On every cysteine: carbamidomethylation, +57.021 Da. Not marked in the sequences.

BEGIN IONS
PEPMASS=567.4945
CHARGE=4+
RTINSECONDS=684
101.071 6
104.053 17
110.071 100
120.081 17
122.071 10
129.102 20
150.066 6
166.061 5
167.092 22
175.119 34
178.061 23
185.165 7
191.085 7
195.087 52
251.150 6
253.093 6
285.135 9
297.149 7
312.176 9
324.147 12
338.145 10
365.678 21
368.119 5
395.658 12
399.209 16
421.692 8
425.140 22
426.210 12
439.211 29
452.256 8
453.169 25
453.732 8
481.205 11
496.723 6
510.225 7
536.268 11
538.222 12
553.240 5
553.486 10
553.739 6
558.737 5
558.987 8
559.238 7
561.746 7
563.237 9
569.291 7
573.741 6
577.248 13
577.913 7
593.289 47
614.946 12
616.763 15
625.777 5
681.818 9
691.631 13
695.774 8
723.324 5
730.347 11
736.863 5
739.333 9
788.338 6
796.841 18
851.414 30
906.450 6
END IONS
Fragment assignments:
imm. Q: 101.071
imm. H: 110.071
imm. F: 120.081
a2: 167.092
y1: 175.119
b2: 195.087
LH internal: 251.150
HD internal: 253.093
FH internal: 285.135
y5++: 297.149
y2: 312.176
b6++: 338.145
y6++: 365.678
HDD internal: 368.119
b7++: 395.658
y3: 399.209
b4: 425.140
y7++: 439.211
b8++: 453.169
HDDL internal: 481.205
y8++: 496.723
y4: 536.268
b5: 538.222
y18++++: 553.240
y18++++ isotope: 553.486
y18++++ 2nd isotope: 553.739
prec-NH3++++: 563.237
b10++: 573.741
y14+++: 577.248
y5: 593.289
y15+++: 614.946
y10-NH3++: 616.763
y11++: 681.818
y17+++: 691.631
b12++: 695.774
y6: 730.347
y12++: 739.333
y13-NH3++: 788.338
y13++: 796.841
Assignment: GHDDLHDDLQEDFHGHSHR 99%
Elemental formula: C94H131N33O34
Precursor error: -2.1 ppm
Bond coverage: 16 of 18
Protein's organism: Homo sapiens
Neutral mass: 2265.949 Da

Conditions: Sample origin: Homo sapiens. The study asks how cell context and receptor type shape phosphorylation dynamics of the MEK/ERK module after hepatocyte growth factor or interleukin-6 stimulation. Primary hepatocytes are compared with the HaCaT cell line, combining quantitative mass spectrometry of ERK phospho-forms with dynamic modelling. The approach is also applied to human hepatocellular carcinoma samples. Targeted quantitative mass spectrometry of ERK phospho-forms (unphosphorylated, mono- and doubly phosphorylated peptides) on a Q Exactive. Fragmentation mode: HCD.